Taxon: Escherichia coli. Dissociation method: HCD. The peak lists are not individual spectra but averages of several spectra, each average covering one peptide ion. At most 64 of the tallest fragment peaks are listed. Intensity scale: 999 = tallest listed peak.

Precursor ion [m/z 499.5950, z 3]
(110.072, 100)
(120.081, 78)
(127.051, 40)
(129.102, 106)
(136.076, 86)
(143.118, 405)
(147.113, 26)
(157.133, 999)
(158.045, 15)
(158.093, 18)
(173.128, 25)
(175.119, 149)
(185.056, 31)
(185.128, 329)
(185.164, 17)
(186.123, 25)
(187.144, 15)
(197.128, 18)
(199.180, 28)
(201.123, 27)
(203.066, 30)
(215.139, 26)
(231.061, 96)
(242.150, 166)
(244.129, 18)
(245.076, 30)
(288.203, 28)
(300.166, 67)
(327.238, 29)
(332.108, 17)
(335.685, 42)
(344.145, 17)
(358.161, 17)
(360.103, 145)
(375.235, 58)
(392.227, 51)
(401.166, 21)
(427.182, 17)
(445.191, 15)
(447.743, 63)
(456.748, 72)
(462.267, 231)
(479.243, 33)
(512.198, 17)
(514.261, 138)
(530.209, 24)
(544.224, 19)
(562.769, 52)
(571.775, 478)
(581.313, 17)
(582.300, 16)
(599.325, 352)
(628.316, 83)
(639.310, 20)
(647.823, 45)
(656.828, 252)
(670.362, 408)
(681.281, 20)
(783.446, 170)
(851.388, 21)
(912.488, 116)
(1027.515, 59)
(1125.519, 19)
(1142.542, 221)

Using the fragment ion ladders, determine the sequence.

From precursor m/z 499.5950 and charge 3+, the neutral mass comes to 1495.763 Da.

Series: y; read from: C-terminus; start: water plus a proton (19.018):
y1 175.119: +156.101 = R
y2 288.203: +113.084 = L/I
y3 375.235: +87.032 = S
y4 462.267: +87.032 = S
y5 599.325: +137.058 = H
y6 670.362: +71.037 = A
y7 783.446: +113.084 = L/I
y8 912.488: +129.042 = E
y9 1027.515: +115.027 = D
y10 1142.542: +115.027 = possibly D
Subtracting the last y ion from MH+: 354.23 = a stretch of undetermined residues

b ions, from the N-terminus, starting at a proton (1.007):
b2 185.128: +184.121 = a gap consistent with A + L/I
b3 242.150: +57.022 = G

Joining the ladders at b 242.150 and y 1142.542: 113.09 = L/I

These steps get as far as [184.121 Da]GL[115.027 Da]DELAHSSLR, leaving the gaps open. Leu and Ile weigh the same, so both are written L.

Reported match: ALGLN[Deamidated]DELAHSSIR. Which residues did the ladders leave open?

Gap 184.121 -> AL (184.121)
Gap 115.027 -> N[Deamidated] (115.027)
Whole peptide: calculated 1495.763 Da, measured 1495.763.

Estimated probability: 0.99
Fragment annotation: 110.072 [immonium H], 157.133 [a2], 158.093 [y1-NH3], 173.128 [int(SI-CO)], 175.119 [y1], 185.128 [b2], 201.123 [int(SI)], 203.066 [int(N[Deamidated]D-CO)], 231.061 [int(N[Deamidated]D)], 242.150 [b3], 245.076 [int(DE)], 288.203 [y2], 300.166 [y5 2+], 335.685 [y6 2+], 344.145 [int(LN[Deamidated]D)], 358.161 [int(DEL)], 360.103 [int(N[Deamidated]DE)], 375.235 [y3], 392.227 [y7 2+], 401.166 [int(GLN[Deamidated]D)], 447.743 [y8-H2O 2+], 456.748 [y8 2+], 462.267 [y4], 514.261 [y9 2+], 562.769 [y10-H2O 2+], 571.775 [y10 2+], 581.313 [y5-H2O], 582.300 [y5-NH3], 599.325 [y5], 628.316 [y11 2+], 647.823 [y12-H2O 2+], 656.828 [y12 2+], 670.362 [y6], 783.446 [y7], 912.488 [y8], 1027.515 [y9], 1125.519 [y10-NH3], 1142.542 [y10]